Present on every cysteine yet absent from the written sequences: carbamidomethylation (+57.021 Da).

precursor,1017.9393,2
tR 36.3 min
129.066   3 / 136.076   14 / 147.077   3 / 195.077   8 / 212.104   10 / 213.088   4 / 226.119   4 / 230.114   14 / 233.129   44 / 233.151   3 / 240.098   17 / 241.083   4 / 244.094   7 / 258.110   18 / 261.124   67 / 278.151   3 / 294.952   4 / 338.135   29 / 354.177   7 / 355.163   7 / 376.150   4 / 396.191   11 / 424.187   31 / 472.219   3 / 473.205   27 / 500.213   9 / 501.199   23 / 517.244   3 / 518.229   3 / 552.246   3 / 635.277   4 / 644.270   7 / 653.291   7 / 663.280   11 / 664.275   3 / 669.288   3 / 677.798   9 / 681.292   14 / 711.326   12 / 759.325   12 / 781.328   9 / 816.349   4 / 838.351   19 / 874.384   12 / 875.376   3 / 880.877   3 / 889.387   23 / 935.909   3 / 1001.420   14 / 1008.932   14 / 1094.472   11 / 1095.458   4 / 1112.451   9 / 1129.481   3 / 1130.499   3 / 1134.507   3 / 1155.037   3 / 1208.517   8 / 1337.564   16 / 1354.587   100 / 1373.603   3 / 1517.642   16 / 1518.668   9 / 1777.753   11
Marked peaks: y_1+ +Q (147.077) | y_2+ +N (261.124) | y_3+ +Y (424.187) | y_5+ +YG (644.270) | y_6+ +H (781.328) | y_7+ +G (838.351) | y_8+ +Y (1001.420) | y_9+ +Q (1129.481) | y_11+ +PQ (1354.587) | y_11++ (677.798) | y_12+ +Y (1517.642) | y_12++ (759.325) | y_14+ +PY (1777.753) | y_14++ (889.387) | b_2+ +QE (258.110) | b_3+ +P (355.163) | b_4+ +Y (518.229) | b_5+ +Y (681.292) | y_1-H2O+ (129.066) | y_2-NH3+ (244.094) | y_9-NH3+ (1112.451) | y_11-NH3+ (1337.564) | y_11-NH3++ (669.288) | y_14-NH3++ (880.877) | b_2-H2O+ (240.098) | b_2-NH3+ (241.083) | b_3-NH3+ (338.135) | b_4-H2O+ (500.213) | b_4-NH3+ (501.199) | b_5-H2O+ (663.280) | b_11-H2O+ (1373.603) | b_15-H2O++ (935.909) | a_2+ (230.114) | a_5+ (653.291) | precursor-H2O++ (1008.932) | internal PQ (226.119) | internal PQQ (354.177) | internal YPQQ (517.244) | internal YYPQ (552.246) | internal PQQYGH (711.326) | immonium Y (136.076)
Proposed sequence: QEPYYPQQYGHYGYNQ (near certain, 99%)
Mods: none
Formula: C94H119N23O29
Mass error: +4.7 ppm
Cleavages seen: 12 of 15

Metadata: The sample analysed here came from Homo sapiens. Fragmented by HCD.